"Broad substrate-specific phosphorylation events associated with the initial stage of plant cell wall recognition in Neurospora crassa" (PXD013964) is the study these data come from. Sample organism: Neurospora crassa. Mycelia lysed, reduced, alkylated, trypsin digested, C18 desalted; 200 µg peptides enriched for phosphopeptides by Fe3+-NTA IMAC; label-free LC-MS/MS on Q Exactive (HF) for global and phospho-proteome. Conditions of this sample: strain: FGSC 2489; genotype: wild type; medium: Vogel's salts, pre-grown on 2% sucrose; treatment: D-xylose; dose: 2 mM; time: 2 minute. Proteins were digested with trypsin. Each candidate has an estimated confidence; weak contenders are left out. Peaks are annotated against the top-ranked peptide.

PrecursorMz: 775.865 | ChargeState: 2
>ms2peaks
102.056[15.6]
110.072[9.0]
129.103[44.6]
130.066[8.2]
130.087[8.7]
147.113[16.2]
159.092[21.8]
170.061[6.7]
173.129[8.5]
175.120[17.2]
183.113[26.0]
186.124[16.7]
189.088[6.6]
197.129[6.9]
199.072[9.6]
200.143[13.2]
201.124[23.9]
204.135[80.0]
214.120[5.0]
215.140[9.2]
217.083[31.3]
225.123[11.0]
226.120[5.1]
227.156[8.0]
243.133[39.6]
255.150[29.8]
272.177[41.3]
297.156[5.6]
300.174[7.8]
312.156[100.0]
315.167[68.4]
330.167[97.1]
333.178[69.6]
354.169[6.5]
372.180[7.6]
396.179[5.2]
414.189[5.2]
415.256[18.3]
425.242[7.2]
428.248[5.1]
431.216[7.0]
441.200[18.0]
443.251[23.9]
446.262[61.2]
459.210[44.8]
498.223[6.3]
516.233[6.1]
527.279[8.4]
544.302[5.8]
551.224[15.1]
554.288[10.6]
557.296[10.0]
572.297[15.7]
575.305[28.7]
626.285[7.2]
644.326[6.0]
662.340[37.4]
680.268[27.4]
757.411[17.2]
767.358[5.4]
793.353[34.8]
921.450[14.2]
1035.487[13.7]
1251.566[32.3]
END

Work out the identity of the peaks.
y1 175.120, y4 551.224, y5 680.268, y6 793.353, y7 921.450, y8 1035.487, y10 1251.566, y10 2+ 626.285, b2 300.174, a2 272.177, p-NH3 2+ 767.358, imm(E) 102.056, imm(W) 159.092

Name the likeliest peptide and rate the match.
WLSENKLEC[Carbamidomethyl]SER
Estimated probability: 99%

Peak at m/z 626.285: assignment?
m/z 626.285 is identified as y10 2+, representing the last 10 residues (SENKLECSER), charge 2+.